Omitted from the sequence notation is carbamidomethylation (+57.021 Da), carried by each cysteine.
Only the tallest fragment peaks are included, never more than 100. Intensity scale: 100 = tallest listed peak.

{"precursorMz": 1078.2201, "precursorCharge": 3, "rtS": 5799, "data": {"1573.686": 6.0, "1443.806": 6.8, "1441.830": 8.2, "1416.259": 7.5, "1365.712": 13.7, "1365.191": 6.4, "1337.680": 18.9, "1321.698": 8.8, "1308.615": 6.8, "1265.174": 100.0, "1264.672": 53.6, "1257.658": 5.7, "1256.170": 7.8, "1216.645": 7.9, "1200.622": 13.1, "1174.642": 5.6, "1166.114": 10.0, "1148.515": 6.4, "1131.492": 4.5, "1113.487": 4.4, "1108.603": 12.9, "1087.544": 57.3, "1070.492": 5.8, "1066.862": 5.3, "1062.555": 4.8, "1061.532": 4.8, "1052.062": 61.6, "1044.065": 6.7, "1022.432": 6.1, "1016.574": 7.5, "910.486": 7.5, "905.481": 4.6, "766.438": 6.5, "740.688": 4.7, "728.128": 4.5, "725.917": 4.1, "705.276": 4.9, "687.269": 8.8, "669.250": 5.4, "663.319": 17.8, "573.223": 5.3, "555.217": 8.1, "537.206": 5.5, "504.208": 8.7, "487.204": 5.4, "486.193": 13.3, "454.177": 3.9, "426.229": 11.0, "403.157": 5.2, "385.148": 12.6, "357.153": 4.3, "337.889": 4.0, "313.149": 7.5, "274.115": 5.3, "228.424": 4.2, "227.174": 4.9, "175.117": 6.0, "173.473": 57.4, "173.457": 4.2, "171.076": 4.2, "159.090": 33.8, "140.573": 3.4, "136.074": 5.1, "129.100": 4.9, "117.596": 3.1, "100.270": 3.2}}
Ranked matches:
1. ESWTSNPTNLPSVLQQIHLPIVDQSICR (90%)
Molecular formula: C141H226N40O45S; Calculated monoisotopic mass: 3231.6346 Da; Bond coverage: 12 of 27; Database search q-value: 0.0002; Precursor neutral mass: 3231.638 Da
Ion assignments: 1265.174 [y22++ 13C], 1052.062 [y18++], 1087.544 [y9], 1264.672 [y22++], 159.090 [immonium W], 1337.680 [y11], 663.319 [y5], 486.193 [b4-H2O], 1200.622 [y10], 1108.603 [y19++], 385.148 [b3-H2O], 426.229 [int. PTNL], 1321.698 [y23++], 687.269 [b6-H2O], 504.208 [b4], 1256.170 [y22-NH3++], 313.149 [int. NPT], 910.486 [y15++], 175.117 [y1], 274.115 [int. SW], 573.223 [b5-H2O], 403.157 [b3], 705.276 [b6]

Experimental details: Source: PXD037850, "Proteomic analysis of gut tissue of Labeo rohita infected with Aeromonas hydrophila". The material is from Labeo rohita. The protease here was trypsin. Fragmentation by HCD; spectra measured on Orbitrap Fusion.